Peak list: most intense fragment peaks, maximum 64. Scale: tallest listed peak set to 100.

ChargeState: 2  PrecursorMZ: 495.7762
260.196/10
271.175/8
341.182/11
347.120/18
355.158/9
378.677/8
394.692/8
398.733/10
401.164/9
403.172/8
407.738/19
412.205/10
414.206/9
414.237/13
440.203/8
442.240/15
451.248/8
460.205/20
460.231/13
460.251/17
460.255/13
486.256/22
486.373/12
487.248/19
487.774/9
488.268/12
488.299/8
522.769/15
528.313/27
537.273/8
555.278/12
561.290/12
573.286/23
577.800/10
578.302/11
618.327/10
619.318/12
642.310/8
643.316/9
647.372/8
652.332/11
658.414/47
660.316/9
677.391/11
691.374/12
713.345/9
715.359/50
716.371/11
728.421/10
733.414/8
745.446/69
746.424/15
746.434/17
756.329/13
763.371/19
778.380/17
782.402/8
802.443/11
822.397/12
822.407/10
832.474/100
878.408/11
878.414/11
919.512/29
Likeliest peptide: ASSSGDIIIK (99%)
Mods: none
Molecular formula: C42H75N11O16
Calculated mass: 989.5393 Da
Error: -1.5 ppm
Matched intensity: 34%
Backbone bonds with an ion: 6 of 9
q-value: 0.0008
Precursor neutral mass: 989.538 Da
Order not fixed by the main ion series: G5-D6, I9-K10
Peaks accounted for: {"y(2)": 260.20, "int(SSGD)": 347.12, "y(8)-H2O^2+": 407.74, "y(9)-H2O^2+": 451.25, "y(9)^2+": 460.26, "y(4)": 486.37, "y(6)": 658.41, "b(8)-H2O": 713.35, "y(7)-NH3": 728.42, "y(7)": 745.45, "y(8)": 832.47, "y(9)": 919.51}

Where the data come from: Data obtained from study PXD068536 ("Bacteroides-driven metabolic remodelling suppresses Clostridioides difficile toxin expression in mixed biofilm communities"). Sample origin: Phocaeicola dorei CL02T00C15. The study asks how Bacteroides species change Clostridioides difficile toxin expression in mixed biofilms. Proteomics compares Phocaeicola (Bacteroides) dorei biofilms grown alone with biofilms co-cultured with C. difficile, three biological replicates each. Sample details: strain: CL02T00C15; medium: SAB+ broth. The protease used was trypsin. What were the spectra measured on? timsTOF Pro.